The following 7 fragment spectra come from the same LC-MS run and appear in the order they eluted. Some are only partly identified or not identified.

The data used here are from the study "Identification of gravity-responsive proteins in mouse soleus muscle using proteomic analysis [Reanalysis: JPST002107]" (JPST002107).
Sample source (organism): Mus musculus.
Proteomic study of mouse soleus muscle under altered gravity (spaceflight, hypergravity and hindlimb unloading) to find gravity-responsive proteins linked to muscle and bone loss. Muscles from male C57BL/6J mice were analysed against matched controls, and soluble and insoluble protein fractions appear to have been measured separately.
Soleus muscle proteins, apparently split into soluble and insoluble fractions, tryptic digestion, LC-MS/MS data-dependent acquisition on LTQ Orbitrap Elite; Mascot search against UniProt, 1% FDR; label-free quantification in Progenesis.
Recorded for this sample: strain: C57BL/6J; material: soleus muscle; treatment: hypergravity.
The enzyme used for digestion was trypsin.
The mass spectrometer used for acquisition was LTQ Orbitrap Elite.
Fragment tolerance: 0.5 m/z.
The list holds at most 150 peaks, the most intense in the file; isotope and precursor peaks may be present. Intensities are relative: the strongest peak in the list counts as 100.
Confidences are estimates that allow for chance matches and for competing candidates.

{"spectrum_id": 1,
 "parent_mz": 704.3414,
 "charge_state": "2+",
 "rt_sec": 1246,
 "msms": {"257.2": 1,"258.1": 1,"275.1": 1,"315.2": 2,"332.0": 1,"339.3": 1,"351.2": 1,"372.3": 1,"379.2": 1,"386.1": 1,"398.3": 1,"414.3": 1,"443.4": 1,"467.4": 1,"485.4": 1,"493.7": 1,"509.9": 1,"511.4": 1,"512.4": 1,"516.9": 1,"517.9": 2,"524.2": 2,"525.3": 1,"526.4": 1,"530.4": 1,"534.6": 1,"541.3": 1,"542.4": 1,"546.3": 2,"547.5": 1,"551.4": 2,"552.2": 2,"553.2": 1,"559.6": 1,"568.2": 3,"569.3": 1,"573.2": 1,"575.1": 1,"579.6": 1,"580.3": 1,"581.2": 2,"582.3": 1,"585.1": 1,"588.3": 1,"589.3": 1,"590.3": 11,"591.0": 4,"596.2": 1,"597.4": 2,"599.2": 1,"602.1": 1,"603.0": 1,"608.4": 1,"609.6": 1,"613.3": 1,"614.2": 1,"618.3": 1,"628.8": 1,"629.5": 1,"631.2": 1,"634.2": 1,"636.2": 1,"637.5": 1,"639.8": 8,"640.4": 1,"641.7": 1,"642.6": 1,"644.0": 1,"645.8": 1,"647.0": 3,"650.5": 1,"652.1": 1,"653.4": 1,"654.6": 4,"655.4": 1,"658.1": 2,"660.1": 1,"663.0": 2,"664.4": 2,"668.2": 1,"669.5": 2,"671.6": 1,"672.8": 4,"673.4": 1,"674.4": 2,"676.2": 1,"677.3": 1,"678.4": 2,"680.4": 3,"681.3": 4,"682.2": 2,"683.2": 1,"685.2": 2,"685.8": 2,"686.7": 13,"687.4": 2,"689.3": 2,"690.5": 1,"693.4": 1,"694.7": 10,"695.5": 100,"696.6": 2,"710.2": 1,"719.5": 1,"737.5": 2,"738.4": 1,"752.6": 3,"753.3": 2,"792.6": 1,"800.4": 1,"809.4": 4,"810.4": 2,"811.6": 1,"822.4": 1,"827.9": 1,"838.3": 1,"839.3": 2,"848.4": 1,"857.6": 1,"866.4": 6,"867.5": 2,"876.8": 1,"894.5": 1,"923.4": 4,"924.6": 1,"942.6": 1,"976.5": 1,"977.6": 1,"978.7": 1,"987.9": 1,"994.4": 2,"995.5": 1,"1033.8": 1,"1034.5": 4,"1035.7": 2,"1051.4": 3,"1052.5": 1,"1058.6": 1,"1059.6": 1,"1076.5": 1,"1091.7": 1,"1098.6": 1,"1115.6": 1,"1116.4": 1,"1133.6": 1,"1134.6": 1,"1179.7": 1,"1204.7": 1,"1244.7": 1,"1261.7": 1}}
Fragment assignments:
| m/z | ion |
|---|---|
| 680.4 | y5 |
| 809.4 | y6 |
| 866.4 | y7 |
| 994.4 | y8 |
| 590.3 | y9²⁺ |
| 639.8 | y10²⁺ |
| 524.2 | b4-H2O |
| 695.5 | precursor-H2O²⁺ |
| 810.4 | y6+i |
| 867.5 | y7+i |
| 995.5 | y8+i |
Rank 1: EVK[Carbamidomethyl]QGEEFEQK (likely, 70%)

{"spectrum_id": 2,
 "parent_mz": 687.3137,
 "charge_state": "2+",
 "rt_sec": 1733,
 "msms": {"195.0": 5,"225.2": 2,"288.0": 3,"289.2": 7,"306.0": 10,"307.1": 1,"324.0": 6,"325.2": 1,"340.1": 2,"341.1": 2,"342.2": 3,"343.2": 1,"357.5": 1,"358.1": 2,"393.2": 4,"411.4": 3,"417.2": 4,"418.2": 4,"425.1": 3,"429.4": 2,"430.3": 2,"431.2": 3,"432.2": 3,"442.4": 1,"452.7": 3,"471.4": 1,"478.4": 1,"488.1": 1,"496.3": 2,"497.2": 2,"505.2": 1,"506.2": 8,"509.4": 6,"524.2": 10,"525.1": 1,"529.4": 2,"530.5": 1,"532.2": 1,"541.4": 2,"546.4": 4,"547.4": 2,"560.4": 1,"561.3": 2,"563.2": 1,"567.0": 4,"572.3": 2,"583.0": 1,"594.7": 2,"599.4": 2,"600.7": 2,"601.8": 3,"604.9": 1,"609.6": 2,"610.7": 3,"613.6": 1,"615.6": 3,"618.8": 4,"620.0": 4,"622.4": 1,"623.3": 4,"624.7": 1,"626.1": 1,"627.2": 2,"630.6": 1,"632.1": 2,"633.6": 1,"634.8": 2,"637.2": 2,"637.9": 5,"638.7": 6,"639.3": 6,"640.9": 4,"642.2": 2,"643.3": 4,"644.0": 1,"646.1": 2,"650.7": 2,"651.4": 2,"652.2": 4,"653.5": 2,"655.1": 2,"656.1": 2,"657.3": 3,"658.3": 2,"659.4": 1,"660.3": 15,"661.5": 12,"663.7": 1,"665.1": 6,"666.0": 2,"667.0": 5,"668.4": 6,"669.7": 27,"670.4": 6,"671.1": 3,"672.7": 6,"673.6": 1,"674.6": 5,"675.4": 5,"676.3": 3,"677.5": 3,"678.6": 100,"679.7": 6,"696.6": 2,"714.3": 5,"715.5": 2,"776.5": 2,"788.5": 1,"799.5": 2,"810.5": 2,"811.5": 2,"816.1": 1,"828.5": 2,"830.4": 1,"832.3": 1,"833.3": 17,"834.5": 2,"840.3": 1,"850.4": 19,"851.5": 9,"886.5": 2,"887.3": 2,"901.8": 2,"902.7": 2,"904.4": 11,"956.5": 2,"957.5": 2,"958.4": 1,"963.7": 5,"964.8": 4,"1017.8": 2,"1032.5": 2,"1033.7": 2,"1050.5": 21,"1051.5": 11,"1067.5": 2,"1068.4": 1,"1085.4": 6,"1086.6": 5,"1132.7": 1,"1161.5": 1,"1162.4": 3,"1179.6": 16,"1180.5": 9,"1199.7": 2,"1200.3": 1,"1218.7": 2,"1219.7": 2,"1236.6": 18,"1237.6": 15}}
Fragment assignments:
| m/z | ion |
|---|---|
| 289.2 | y2 |
| 418.2 | y3 |
| 546.4 | y4 |
| 660.3 | y5 |
| 850.4 | y6 |
| 1050.5 | y8 |
| 1179.6 | y9 |
| 1236.6 | y10 |
| 618.8 | y10²⁺ |
| 524.2 | b5 |
| 714.3 | b6 |
| 828.5 | b7 |
| 1085.4 | b9 |
| 642.2 | y5-H2O |
| 643.3 | y5-NH3 |
| 833.3 | y6-NH3 |
| 1032.5 | y8-H2O |
| 306.0 | b3-H2O |
| 393.2 | b4-H2O |
| 506.2 | b5-H2O |
| 678.6 | precursor-H2O²⁺ |
| 525.1 | b5+i |
| 547.4 | y4+i |
| 715.5 | b6+i |
| 834.5 | y6-NH3+i |
| 851.5 | y6+i |
| 1051.5 | y8+i |
| 1180.5 | y9+i |
| 1237.6 | y10+i |
Rank 1: HGESLW[Trp->Kynurenin]NQENR (probable, 90%)

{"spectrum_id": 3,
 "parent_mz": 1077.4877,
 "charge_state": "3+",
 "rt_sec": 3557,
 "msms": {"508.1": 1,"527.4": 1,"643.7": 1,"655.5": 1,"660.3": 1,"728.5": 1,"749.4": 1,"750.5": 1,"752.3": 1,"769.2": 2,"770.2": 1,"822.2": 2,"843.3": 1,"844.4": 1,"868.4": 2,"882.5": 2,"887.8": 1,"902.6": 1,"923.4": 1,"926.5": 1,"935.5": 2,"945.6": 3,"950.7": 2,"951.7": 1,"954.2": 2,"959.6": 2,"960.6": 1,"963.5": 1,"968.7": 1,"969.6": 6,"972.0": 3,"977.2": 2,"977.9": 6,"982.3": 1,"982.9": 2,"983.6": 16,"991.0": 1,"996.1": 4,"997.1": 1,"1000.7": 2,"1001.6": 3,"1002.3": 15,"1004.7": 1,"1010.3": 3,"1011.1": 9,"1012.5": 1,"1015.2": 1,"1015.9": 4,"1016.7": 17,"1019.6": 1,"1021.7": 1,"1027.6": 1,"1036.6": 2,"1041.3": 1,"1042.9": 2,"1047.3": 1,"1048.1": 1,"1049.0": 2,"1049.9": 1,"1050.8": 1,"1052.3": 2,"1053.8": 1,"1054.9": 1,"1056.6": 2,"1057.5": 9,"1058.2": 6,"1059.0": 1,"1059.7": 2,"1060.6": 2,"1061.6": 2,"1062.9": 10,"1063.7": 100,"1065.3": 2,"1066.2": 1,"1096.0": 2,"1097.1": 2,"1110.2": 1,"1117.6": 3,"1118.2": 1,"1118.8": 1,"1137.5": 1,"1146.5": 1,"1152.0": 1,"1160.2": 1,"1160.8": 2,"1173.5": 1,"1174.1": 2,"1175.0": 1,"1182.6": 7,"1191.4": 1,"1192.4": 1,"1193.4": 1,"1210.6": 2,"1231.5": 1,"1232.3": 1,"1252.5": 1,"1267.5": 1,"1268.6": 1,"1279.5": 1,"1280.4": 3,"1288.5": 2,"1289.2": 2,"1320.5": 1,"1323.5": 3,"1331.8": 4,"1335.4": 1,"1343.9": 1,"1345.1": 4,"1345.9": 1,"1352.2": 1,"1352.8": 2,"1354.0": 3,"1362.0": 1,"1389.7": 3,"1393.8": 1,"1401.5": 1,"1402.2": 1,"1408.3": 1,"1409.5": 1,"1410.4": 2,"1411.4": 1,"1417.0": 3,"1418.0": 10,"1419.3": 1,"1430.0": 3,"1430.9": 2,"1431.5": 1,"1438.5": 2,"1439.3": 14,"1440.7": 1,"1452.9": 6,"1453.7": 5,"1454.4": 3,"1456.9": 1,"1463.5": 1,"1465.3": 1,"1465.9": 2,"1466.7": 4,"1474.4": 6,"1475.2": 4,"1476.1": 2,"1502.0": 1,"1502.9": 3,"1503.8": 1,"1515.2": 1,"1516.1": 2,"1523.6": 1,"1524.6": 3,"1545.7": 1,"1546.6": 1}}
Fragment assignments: nothing assigned
Rank 1: unassigned

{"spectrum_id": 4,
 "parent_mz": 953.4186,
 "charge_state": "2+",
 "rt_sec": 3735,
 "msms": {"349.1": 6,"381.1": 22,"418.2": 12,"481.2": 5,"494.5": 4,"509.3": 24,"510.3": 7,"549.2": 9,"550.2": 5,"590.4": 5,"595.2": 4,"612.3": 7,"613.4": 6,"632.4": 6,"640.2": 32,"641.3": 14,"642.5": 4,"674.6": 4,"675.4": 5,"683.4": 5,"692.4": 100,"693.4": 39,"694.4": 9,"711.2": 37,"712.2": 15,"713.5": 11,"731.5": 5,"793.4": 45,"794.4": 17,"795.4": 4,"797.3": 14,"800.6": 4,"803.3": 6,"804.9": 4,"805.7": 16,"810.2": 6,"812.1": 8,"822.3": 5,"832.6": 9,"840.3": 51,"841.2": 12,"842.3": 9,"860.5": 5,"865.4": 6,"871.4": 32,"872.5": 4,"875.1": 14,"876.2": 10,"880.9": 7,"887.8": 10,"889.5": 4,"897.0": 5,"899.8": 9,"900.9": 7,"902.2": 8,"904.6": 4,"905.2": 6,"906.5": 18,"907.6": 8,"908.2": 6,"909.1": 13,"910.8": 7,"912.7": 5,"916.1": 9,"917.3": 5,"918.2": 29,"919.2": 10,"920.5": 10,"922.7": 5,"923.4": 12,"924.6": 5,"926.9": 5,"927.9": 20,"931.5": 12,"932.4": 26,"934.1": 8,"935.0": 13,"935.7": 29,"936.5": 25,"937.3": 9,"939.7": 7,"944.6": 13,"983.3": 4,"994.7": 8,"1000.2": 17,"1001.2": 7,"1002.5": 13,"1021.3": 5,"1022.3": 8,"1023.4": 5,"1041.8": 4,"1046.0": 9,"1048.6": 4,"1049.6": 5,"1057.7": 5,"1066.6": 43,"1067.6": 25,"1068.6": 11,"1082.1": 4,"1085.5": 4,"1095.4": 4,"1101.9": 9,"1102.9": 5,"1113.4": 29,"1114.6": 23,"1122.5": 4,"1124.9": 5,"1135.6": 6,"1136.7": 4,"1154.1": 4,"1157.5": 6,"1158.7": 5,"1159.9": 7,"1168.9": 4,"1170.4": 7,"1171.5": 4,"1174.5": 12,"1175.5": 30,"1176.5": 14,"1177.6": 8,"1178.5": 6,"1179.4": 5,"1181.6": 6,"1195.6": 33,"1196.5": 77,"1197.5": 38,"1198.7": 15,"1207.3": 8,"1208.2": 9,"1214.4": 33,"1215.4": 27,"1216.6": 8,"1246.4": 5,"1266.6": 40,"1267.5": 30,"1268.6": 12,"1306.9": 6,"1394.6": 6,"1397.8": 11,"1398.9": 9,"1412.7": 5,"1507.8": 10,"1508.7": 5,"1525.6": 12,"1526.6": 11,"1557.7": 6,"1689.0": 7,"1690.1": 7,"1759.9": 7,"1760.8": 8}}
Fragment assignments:
| m/z | ion |
|---|---|
| 381.1 | y3 |
| 692.4 | y6 |
| 793.4 | y7 |
| 906.5 | y8 |
| 1066.6 | y9 |
| 1195.6 | y10 |
| 1266.6 | y11 |
| 1397.8 | y12 |
| 1557.7 | y13 |
| 349.1 | b3 |
| 509.3 | b4 |
| 640.2 | b5 |
| 711.2 | b6 |
| 840.3 | b7 |
| 1000.2 | b8 |
| 1113.4 | b9 |
| 1214.4 | b10 |
| 1525.6 | b13 |
| 675.4 | y6-NH3 |
| 889.5 | y8-NH3 |
| 1048.6 | y9-H2O |
| 1049.6 | y9-NH3 |
| 822.3 | b7-H2O |
| 983.3 | b8-NH3 |
| 1095.4 | b9-H2O |
| 1196.5 | b10-H2O |
| 1394.6 | b12-H2O |
| 481.2 | a4 |
| 944.6 | precursor-H2O²⁺ |
| 510.3 | b4+i |
| 641.3 | b5+i |
| 693.4 | y6+i |
| 712.2 | b6+i |
| 794.4 | y7+i |
| 841.2 | b7+i |
| 907.6 | y8+i |
| 1001.2 | b8+i |
| 1067.6 | y9+i |
| 1197.5 | b10-H2O+i |
| 1215.4 | b10+i |
| 1267.5 | y11+i |
| 1398.9 | y12+i |
| 1526.6 | b13+i |
Rank 1: HN[Ammonia-loss]NC[Carbamidomethyl]MAEC[Carbamidomethyl]LTPTIYAK (possible, 40%); alternatively HNN[Ammonia-loss]C[Carbamidomethyl]MAEC[Carbamidomethyl]LTPTIYAK (unlikely, 35%)

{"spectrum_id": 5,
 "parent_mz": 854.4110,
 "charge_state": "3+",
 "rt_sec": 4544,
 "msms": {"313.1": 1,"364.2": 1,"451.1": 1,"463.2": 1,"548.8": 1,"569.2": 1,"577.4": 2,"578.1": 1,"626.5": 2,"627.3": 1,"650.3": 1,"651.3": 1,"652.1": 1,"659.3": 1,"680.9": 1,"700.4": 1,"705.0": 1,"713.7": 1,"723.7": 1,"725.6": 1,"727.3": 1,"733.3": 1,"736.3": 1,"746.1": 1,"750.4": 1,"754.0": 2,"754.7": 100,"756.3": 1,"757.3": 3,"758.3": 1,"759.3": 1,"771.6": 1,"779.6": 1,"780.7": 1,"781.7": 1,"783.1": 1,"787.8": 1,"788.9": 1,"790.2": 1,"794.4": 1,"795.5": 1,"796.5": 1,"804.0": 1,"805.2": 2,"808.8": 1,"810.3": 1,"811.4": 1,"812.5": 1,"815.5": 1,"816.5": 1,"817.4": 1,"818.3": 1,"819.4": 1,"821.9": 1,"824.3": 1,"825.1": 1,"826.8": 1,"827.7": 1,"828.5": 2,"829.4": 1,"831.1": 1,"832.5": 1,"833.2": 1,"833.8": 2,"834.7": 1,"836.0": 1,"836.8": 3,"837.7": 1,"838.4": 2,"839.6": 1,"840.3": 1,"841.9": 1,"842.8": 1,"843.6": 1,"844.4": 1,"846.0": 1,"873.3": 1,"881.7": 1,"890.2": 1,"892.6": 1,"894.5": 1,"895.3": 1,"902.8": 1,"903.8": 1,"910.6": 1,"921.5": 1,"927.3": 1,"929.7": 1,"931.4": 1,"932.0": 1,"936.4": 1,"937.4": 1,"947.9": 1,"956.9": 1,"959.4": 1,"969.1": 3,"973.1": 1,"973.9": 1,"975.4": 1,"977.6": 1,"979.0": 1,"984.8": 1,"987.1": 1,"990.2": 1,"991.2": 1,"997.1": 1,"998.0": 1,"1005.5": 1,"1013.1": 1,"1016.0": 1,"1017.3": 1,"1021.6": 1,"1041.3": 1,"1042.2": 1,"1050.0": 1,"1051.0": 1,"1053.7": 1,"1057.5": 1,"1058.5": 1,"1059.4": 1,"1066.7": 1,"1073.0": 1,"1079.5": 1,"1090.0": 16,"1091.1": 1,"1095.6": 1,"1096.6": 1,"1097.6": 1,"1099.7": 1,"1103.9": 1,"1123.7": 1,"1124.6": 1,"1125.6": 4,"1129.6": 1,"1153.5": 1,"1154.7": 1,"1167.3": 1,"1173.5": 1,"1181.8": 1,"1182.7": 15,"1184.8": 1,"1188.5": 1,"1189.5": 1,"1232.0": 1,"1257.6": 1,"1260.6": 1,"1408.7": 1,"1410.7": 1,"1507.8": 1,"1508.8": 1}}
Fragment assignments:
| m/z | ion |
|---|---|
| 757.3 | y5 |
| 1090.0 | y18²⁺ |
| 758.3 | y5+i |
Rank 1: VVNAPIFHVNSDDPEAVM[Carbamidomethyl]YVC[Carbamidomethyl]K (unlikely, 25%); alternatively VVNAPIFHVNSDDPEAVMYVC[Carbamidomethyl]K[Carbamidomethyl] (unlikely, 10%)

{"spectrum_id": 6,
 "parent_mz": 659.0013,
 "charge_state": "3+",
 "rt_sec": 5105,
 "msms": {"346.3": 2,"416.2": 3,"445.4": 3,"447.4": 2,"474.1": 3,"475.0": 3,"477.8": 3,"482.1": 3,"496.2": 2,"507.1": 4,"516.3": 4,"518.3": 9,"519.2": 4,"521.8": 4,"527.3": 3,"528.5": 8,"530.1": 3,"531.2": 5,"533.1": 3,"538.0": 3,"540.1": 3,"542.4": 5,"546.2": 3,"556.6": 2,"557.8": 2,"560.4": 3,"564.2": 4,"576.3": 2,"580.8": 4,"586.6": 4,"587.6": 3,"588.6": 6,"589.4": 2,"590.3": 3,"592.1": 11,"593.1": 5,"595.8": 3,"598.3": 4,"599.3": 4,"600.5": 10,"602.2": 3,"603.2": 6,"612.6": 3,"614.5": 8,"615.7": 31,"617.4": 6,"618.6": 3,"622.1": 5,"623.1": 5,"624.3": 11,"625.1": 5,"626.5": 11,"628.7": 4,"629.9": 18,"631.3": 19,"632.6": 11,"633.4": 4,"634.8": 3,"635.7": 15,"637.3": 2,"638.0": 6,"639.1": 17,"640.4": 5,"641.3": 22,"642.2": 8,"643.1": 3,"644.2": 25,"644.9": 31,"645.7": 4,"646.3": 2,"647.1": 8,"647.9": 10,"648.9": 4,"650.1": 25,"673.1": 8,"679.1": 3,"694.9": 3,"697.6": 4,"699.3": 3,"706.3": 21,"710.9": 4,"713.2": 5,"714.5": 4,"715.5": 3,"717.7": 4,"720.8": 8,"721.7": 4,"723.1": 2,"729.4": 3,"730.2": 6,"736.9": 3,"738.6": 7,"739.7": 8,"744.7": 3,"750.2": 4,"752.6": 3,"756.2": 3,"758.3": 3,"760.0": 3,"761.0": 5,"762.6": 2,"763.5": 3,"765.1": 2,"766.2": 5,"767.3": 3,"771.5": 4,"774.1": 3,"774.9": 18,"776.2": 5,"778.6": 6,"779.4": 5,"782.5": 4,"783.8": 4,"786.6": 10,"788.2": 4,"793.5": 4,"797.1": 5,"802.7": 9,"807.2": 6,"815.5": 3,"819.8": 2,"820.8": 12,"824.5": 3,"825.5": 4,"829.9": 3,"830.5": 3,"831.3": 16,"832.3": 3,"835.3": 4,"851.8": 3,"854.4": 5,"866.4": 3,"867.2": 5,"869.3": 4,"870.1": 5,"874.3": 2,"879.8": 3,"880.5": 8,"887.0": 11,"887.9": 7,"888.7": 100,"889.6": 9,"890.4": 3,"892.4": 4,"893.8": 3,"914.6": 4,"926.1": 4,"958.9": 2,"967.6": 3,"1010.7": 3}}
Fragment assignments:
| m/z | ion |
|---|---|
| 346.3 | y4 |
| 518.3 | y6 |
| 631.3 | y7 |
| 706.3 | y13²⁺ |
| 888.7 | y16²⁺ |
| 635.7 | y17³⁺ |
| 564.2 | b5 |
| 673.1 | b11²⁺ |
| 519.2 | y6+i |
Rank 1: AKDINQEVYNFLATAGAK and a sodium ion in place of a proton (+21.982 Da), position not fixed by the fragments (probable, 90%)

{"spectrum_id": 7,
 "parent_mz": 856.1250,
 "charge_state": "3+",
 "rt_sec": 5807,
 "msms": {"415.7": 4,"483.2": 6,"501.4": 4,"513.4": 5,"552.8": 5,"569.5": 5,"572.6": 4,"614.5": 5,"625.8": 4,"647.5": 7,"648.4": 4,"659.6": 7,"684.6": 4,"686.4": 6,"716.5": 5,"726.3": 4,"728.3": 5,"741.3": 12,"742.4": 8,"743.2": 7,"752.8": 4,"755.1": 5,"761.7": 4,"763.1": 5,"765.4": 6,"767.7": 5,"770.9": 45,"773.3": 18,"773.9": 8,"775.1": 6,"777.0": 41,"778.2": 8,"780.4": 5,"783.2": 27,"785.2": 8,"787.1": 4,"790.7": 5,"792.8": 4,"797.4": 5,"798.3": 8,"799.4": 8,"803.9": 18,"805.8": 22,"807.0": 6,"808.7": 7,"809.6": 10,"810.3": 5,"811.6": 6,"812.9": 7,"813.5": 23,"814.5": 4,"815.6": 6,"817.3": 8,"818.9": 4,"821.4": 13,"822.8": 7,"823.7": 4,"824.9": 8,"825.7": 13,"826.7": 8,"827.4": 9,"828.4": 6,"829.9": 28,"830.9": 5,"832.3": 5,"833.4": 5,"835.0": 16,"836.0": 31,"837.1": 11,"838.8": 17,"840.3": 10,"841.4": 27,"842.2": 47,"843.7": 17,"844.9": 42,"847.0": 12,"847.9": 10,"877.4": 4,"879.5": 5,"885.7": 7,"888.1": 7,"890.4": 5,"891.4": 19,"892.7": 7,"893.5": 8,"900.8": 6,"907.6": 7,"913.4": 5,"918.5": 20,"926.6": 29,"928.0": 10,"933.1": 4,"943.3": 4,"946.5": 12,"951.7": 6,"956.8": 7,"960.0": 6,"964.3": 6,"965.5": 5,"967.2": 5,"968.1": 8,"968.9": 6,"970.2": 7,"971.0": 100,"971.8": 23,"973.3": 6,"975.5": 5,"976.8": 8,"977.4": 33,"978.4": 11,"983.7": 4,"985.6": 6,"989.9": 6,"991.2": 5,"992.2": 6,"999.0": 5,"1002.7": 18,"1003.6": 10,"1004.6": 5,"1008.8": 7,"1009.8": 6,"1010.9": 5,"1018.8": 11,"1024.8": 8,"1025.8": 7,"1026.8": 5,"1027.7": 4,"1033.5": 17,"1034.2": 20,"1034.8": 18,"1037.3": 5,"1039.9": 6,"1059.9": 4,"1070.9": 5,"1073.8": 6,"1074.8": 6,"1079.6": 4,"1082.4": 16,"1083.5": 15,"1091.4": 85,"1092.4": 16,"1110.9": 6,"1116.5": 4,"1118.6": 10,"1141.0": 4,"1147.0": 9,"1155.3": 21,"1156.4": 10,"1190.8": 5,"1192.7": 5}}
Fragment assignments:
| m/z | ion |
|---|---|
| 1002.7 | y9 |
| 841.4 | y16²⁺ |
| 891.4 | y17²⁺ |
| 926.6 | y18²⁺ |
| 977.4 | y19²⁺ |
| 1033.5 | y20²⁺ |
| 1091.4 | y21²⁺ |
| 1155.3 | y22²⁺ |
| 770.9 | y22³⁺ |
| 783.2 | b16²⁺ |
| 741.3 | y14²⁺ or y7 |
| 1003.6 | y9+i |
Rank 1: TGVKDLTAVSNNAGVDNFGLGLLLR with a sodium ion in place of a proton (+21.982 Da); the site is not settled (probable, 90%)